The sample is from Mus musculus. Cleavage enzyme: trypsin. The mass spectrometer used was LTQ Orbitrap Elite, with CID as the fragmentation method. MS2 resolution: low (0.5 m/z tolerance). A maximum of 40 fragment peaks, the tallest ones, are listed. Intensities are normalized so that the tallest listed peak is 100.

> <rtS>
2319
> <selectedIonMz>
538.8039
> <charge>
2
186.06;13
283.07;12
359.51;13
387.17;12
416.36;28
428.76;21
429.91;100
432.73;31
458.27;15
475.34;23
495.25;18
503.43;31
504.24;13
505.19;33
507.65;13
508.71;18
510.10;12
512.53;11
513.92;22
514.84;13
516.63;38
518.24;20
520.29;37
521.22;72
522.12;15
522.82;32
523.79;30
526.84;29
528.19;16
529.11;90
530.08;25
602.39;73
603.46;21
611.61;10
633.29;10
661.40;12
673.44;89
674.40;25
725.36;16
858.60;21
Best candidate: no confident match